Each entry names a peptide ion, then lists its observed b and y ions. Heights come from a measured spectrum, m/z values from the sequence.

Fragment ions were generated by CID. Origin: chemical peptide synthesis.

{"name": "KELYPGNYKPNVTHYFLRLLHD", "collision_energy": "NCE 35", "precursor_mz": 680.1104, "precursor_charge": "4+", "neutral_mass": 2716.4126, "mz": [249.140, 258.145, 271.104, 371.229, 384.188, 471.926, 497.272, 534.292, 538.798, 542.291, 547.951, 584.990, 595.814, 602.305, 607.327, 631.345, 639.344, 651.328, 653.373, 657.851, 688.366, 696.366, 702.370, 707.385, 728.716, 741.057, 752.893, 764.407, 766.457, 778.751, 783.071, 802.409, 812.933, 816.446, 820.766, 821.423, 862.132, 863.780, 876.981, 902.954, 913.525, 958.513, 965.473, 1015.534, 1044.045, 1076.589, 1092.571, 1093.568, 1174.103, 1213.648], "abundance": [1, 3, 7, 2, 2, 1, 2, 15, 9, 17, 10, 4, 2, 8, 7, 3, 4, 33, 41, 6, 1, 4, 2, 3, 94, 3, 5, 4, 7, 9, 50, 5, 100, 31, 14, 49, 2, 78, 7, 2, 15, 9, 9, 2, 4, 10, 24, 16, 2, 2], "assignment": ["y(4)++", "b(2)+", "y(2)+", "b(3)+", "y(3)+", "y(11)+++", "y(4)+", "b(4)+", "y(8)++", "y(13)+++", "b(14)+++", "y(14)+++", "b(10)++", "b(15)+++", "y(9)++", "b(5)+", "y(15)+++", "b(16)+++", "y(5)+", "y(10)++", "b(6)+", "y(17)+++", "b(12)++", "y(11)++", "y(18)+++", "b(18)+++", "b(13)++", "y(12)++", "y(6)+", "b(19)+++", "y(19)+++", "b(7)+", "y(13)++", "b(20)+++", "y(20)+++", "b(14)++", "b(21)+++", "y(21)+++", "y(14)++", "b(15)++", "y(7)+", "y(15)++", "b(8)+", "y(16)++", "y(17)++", "y(8)+", "y(18)++", "b(9)+", "y(19)++", "y(9)+"]}

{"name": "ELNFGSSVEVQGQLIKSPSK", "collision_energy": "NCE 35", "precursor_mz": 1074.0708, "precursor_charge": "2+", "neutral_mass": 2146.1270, "mz": [331.198, 418.230, 504.245, 543.319, 546.325, 592.854, 648.299, 657.375, 659.409, 706.909, 735.331, 750.425, 772.493, 793.941, 822.452, 834.399, 865.460, 895.986, 900.551, 908.976, 953.007, 957.573, 963.442, 1001.018, 1009.549, 1062.510, 1085.631, 1184.700, 1190.569, 1247.590, 1313.742, 1375.649, 1412.811, 1488.733, 1499.843, 1586.875, 1601.817, 1643.896, 1729.912, 1790.965, 1816.944, 1905.008], "abundance": [32, 49, 2, 26, 45, 2, 2, 5, 35, 5, 2, 11, 14, 11, 15, 8, 15, 78, 19, 4, 29, 79, 15, 4, 31, 7, 31, 66, 11, 11, 100, 8, 27, 13, 34, 14, 12, 35, 6, 2, 22, 2], "assignment": ["y(3)+", "y(4)+", "b(4)+", "y(10)++", "y(5)+", "y(11)++", "b(6)+", "y(12)++", "y(6)+", "y(13)++", "b(7)+", "y(14)++", "y(7)+", "y(15)++", "y(16)++", "b(8)+", "b(16)++", "y(17)++", "y(8)+", "b(17)++", "y(18)++", "y(9)+", "b(9)+", "b(19)++", "y(19)++", "b(10)+", "y(10)+", "y(11)+", "b(11)+", "b(12)+", "y(12)+", "b(13)+", "y(13)+", "b(14)+", "y(14)+", "y(15)+", "b(15)+", "y(16)+", "b(16)+", "y(17)+", "b(17)+", "y(18)+"]}

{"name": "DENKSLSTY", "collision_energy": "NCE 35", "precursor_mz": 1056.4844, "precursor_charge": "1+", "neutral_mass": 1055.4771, "mz": [359.120, 370.161, 483.245, 487.215, 570.277, 574.247, 687.331, 698.372, 774.363, 812.415, 875.411, 941.457], "abundance": [13, 1, 2, 32, 4, 44, 100, 27, 56, 63, 67, 38], "assignment": ["b(3)+", "y(3)+", "y(4)+", "b(4)+", "y(5)+", "b(5)+", "b(6)+", "y(6)+", "b(7)+", "y(7)+", "b(8)+", "y(8)+"]}

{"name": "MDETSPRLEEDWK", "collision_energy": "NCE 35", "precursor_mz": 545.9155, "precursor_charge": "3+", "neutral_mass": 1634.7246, "mz": [247.075, 333.192, 376.117, 477.165, 488.248, 530.242, 536.775, 564.197, 580.291, 630.815, 652.277, 695.336, 745.317, 752.849], "abundance": [16, 38, 6, 4, 2, 16, 14, 2, 20, 44, 23, 100, 3, 78], "assignment": ["b(2)+", "y(2)+", "b(3)+", "b(4)+", "y(7)++", "b(9)++", "y(8)++", "b(5)+", "y(9)++", "y(10)++", "b(11)++", "y(11)++", "b(12)++", "y(12)++"]}

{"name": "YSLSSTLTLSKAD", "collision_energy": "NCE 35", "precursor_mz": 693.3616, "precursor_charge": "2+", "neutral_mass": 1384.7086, "mz": [251.103, 333.177, 364.187, 420.209, 451.219, 468.256, 511.772, 533.293, 538.251, 568.314, 591.324, 611.830, 626.843, 634.341, 639.298, 747.425, 752.383, 848.472, 853.430, 935.504, 966.514, 1022.536, 1053.546, 1135.620, 1181.641, 1252.678], "abundance": [3, 3, 5, 10, 2, 3, 9, 9, 9, 19, 21, 14, 100, 26, 28, 10, 9, 7, 9, 9, 10, 10, 10, 7, 14, 2], "assignment": ["b(2)+", "y(3)+", "b(3)+", "y(4)+", "b(4)+", "y(9)++", "y(10)++", "y(5)+", "b(5)+", "y(11)++", "b(11)++", "y(12)++", "b(12)++", "y(6)+", "b(6)+", "y(7)+", "b(7)+", "y(8)+", "b(8)+", "y(9)+", "b(9)+", "y(10)+", "b(10)+", "y(11)+", "b(11)+", "b(12)+"]}

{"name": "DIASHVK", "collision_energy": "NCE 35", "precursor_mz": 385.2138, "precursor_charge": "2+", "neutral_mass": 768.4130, "mz": [147.113, 229.118, 246.181, 271.158, 300.155, 327.700, 470.272, 524.246, 541.309, 623.315], "abundance": [3, 21, 3, 3, 4, 12, 13, 3, 100, 4], "assignment": ["y(1)+", "b(2)+", "y(2)+", "y(5)++", "b(3)+", "y(6)++", "y(4)+", "b(5)+", "y(5)+", "b(6)+"]}

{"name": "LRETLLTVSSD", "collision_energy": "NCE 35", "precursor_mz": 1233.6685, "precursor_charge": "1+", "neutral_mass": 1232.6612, "mz": [399.235, 500.283, 508.225, 613.367, 621.309, 726.451, 734.393, 827.499, 835.441, 926.567, 964.483, 1013.599, 1100.631, 1120.584], "abundance": [7, 7, 4, 11, 6, 20, 4, 19, 1, 22, 1, 24, 100, 18], "assignment": ["b(3)+", "b(4)+", "y(5)+", "b(5)+", "y(6)+", "b(6)+", "y(7)+", "b(7)+", "y(8)+", "b(8)+", "y(9)+", "b(9)+", "b(10)+", "y(10)+"]}

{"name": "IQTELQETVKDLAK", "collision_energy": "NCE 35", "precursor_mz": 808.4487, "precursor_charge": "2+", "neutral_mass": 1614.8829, "mz": [242.150, 331.234, 343.198, 446.261, 452.261, 472.240, 516.290, 572.832, 574.356, 585.324, 637.354, 643.335, 673.424, 687.877, 699.877, 713.383, 735.396, 751.907, 774.472, 842.425, 903.515, 943.473, 1031.573, 1042.542, 1144.657, 1170.636, 1273.700, 1285.663, 1374.747, 1398.747, 1469.785], "abundance": [14, 25, 9, 36, 3, 17, 5, 5, 38, 14, 12, 27, 23, 100, 8, 11, 11, 39, 53, 11, 66, 8, 72, 14, 72, 3, 33, 47, 100, 30, 25], "assignment": ["b(2)+", "y(3)+", "b(3)+", "y(4)+", "y(8)++", "b(4)+", "y(9)++", "y(10)++", "y(5)+", "b(5)+", "y(11)++", "b(11)++", "y(6)+", "y(12)++", "b(12)++", "b(6)+", "b(13)++", "y(13)++", "y(7)+", "b(7)+", "y(8)+", "b(8)+", "y(9)+", "b(9)+", "y(10)+", "b(10)+", "y(11)+", "b(11)+", "y(12)+", "b(12)+", "b(13)+"]}